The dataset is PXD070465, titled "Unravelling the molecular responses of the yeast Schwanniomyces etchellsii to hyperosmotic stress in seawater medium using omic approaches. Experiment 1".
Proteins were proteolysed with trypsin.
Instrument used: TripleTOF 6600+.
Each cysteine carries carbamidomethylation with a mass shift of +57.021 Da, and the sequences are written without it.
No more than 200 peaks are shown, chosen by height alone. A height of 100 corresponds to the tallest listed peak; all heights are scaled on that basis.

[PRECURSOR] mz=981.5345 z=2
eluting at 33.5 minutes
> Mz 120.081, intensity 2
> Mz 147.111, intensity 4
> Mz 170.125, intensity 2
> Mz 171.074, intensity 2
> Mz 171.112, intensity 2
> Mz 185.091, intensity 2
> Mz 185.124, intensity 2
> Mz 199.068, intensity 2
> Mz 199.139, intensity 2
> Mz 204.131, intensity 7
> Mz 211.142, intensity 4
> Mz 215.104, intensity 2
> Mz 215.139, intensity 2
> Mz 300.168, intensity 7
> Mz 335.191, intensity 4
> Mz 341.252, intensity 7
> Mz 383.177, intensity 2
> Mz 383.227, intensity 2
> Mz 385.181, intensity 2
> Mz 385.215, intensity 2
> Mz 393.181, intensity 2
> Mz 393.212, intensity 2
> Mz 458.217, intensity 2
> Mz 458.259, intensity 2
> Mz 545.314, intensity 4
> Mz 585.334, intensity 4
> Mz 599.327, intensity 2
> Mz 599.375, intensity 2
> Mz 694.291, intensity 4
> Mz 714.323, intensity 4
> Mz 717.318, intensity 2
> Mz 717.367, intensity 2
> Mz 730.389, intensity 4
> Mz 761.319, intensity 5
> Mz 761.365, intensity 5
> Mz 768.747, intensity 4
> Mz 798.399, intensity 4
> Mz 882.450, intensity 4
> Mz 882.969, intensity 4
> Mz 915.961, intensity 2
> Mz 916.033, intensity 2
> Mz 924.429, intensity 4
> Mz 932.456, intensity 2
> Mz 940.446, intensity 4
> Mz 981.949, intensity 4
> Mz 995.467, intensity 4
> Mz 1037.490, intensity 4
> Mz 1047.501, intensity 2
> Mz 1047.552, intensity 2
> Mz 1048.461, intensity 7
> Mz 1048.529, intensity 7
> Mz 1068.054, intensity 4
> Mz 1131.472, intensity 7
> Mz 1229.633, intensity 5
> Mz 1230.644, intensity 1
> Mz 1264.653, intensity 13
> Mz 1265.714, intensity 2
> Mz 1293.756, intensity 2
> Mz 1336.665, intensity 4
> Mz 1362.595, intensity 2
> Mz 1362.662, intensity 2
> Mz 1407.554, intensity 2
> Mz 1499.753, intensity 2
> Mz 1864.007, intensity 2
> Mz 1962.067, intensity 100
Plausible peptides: {"VVGLSELPKVYELMAEGK": "fairly confident, 90%"}
Modifications: none | Monoisotopic mass: 1961.0544 Da | Error: +0.0 ppm | Intensity explained: 12% | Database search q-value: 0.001 | Precursor neutral mass: 1961.054 Da
Interpreted peaks: y1 at 147.111, b2 at 199.139, y2 at 204.131, b6 at 585.334, y16^2 at 882.450, y8 at 940.446, y11 at 1264.653